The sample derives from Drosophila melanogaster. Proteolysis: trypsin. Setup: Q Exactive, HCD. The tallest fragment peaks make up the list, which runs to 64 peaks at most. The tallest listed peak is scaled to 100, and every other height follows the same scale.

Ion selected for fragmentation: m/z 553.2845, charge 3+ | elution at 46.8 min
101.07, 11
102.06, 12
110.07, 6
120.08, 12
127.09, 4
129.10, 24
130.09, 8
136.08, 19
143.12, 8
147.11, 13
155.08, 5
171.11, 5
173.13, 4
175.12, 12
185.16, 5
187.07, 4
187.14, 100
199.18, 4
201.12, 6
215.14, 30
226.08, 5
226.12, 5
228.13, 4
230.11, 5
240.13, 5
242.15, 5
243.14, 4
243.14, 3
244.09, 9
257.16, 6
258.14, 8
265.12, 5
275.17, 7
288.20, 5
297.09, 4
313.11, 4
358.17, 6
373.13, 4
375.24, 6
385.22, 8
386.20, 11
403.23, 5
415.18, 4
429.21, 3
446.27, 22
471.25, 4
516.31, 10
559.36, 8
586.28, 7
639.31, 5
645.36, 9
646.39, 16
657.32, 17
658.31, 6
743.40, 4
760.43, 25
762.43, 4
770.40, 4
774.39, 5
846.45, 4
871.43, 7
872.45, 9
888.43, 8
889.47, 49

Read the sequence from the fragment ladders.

The precursor at m/z 553.2845, charge 3+, has a neutral mass of 1656.832 Da.

y series | from C-terminus | start H2O + H+ (19.018):
y1 147.11: +128.09 = K
y2 275.17: +128.06 = Q
y3 403.23: +128.06 = Q
y4 516.31: +113.08 = L/I
y5 645.36: +129.05 = E
y6 774.39: +129.03 = E
y7 888.43: +114.04 = N
Subtract the last y ion from the whole peptide (MH+): 769.41 = a gap, not read here

The b series goes from the N-terminus, and its starting value is a proton (1.007):
b2 243.14: +242.13 = possibly E + L/I, or K + N
b3 358.17: +115.03 = D
b4 471.25: +113.08 = L/I
b5 586.28: +115.03 = D
b6 657.32: +71.04 = A
b7 770.40: +113.08 = L/I

So far the sequence reads {242.13}DLDALNEELQQK, with masses in place of the unread parts. Each L may be isoleucine.

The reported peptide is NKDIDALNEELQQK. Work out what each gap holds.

- NK: calculated 242.138, observed 242.13
Whole peptide: calculated 1656.832 Da, measured 1656.832.

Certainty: confident, 99%
Fragment assignments:
immonium Q	101.07
immonium E	102.06
y1-H2O	129.10
y1-NH3	130.09
y1	147.11
b2-NH3	226.12
b2	243.14
y2-H2O	257.16
y2-NH3	258.14
y2	275.17
b3	358.17
int. NEE	373.13
y3-H2O	385.22
y3-NH3	386.20
y3	403.23
int. DIDA	415.18
b4	471.25
y4	516.31
b5	586.28
b6-H2O	639.31
y5	645.36
b6	657.32
b7	770.40
y6	774.39
y7	888.43